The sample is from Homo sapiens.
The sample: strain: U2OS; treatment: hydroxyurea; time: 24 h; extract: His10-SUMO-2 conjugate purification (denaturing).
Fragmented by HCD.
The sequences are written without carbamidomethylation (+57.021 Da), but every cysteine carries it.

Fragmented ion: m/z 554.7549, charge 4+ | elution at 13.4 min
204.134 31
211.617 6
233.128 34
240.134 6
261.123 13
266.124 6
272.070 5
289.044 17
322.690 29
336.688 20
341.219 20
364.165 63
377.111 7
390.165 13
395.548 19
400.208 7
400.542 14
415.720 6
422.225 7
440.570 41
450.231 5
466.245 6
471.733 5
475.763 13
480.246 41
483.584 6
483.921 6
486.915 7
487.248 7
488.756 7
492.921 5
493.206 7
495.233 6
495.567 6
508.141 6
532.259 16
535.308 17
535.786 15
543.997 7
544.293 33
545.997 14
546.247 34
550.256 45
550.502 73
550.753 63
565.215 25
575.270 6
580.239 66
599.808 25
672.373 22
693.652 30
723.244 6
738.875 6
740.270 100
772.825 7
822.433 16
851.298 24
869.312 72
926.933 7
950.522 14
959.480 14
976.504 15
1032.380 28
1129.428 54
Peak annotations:
204.134	y2
364.165	y3
493.206	y4
580.239	y5
740.270	y6
869.312	y7
1032.380	y8
1129.428	y9
565.215	y9^2+
772.825	y13^2+
693.652	y17^3+
266.124	b2
422.225	b3
211.617	b3^2+
535.308	b4
672.373	b5
336.688	b5^2+
415.720	b7^2+
959.480	b8
480.246	b8^2+
544.293	b9^2+
395.548	b10^3+
738.875	b12^2+
492.921	b12^3+
575.270	b14^3+
926.933	b15^2+
723.244	y6-17
851.298	y7-18
471.733	b8-17^2+
535.786	b9-17^2+
550.256	parent-18^4+
550.502	parent-17^4+
233.128	internal PY-28
261.123	internal PY
377.111	internal ECS
390.165	internal PYE
550.753	parent-17^4+ iso1
Putative peptide: HQRIHTGEKPYECSECGK
Probability: 80%
Also possible: HQRLHTGEKPYECSECGK [15%]